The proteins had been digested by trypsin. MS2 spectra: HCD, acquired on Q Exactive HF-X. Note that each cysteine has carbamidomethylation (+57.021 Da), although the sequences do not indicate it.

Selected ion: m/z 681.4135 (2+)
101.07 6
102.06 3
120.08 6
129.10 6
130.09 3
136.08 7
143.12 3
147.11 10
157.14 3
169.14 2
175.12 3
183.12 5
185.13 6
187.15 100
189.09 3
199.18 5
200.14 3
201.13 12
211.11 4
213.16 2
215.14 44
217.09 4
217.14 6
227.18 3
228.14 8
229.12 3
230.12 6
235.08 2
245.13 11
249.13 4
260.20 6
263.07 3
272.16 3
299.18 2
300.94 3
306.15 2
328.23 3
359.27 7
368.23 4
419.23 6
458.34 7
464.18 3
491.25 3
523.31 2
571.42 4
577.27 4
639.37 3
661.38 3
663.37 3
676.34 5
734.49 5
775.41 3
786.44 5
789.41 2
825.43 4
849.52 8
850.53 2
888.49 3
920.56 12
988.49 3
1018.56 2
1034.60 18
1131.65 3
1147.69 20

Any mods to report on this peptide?
No modification to report.

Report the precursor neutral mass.
That works out to 1360.812 Da: (m/z − 1.00728) × 2.

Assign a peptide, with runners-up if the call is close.
TILNADYIVVLK
How sure: 99%

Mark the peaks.
129.10 [y(1)-H2O]; 130.09 [y(1)-NH3]; 136.08 [imm(Y)]; 147.11 [y(1)]; 187.15 [a(2)]; 199.18 [internal IL-CO]; 200.14 [internal LN-CO]; 213.16 [internal IV]; 215.14 [b(2)]; 227.18 [internal IL]; 228.14 [internal LN]; 260.20 [y(2)]; 299.18 [internal LNA]; 328.23 [b(3)]; 359.27 [y(3)]; 458.34 [y(4)]; 464.18 [internal NADY]; 491.25 [internal DYIV]; 571.42 [y(5)]; 734.49 [y(6)]; 849.52 [y(7)]; 920.56 [y(8)]; 1034.60 [y(9)]; 1147.69 [y(10)]